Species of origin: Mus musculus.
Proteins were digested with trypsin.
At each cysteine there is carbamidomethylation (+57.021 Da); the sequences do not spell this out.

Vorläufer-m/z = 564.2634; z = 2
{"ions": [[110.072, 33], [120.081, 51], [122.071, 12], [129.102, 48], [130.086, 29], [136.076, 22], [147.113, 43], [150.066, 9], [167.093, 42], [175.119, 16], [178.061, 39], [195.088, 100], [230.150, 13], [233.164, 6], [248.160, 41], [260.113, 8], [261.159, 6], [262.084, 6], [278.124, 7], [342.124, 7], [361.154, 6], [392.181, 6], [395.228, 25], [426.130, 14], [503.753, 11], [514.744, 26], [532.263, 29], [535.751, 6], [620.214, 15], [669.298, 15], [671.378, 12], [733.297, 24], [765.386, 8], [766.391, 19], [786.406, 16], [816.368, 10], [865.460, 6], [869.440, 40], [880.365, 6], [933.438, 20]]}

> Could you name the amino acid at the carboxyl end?
Lysine, symbol K.

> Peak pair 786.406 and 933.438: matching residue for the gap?
The match is methionine (M) with oxidation: gap 147.032, residue mass 147.035.

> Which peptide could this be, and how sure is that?
GHM(+15.99)DYLFTK
Conf.: very strong, 99%

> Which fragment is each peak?
147.113 y1 | 248.160 y2 | 395.228 y3 | 671.378 y5 | 786.406 y6 | 933.438 y7 | 535.751 y8^2 | 195.088 b2 | 342.124 b3 | 620.214 b5 | 733.297 b6 | 880.365 b7 | 129.102 y1-H2O | 130.086 y1-NH3 | 230.150 y2-H2O | 869.440 y7-CH4SO | 503.753 y8-CH4SO^2 | 278.124 b3-CH4SO | 669.298 b6-CH4SO | 816.368 b7-CH4SO | 167.093 a2 | 532.263 p-CH4SO^2 | 233.164 internal LF-CO | 261.159 internal LF | 392.181 internal DYL | 426.130 internal M(+15.99)DY | 110.072 Imm-H | 120.081 Imm-F | 136.076 Imm-Y

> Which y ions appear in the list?
y1, y2, y3, y5, y6, y7 and y8.

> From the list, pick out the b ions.
b2, b3, b5, b6 and b7.

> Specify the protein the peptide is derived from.
Uroplakin-1a (Upk1a, Q9D132), residues 207 to 215.

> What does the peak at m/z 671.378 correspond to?
The signal at m/z 671.378 corresponds to y5, namely the last 5 residues (YLFTK), charge 1+.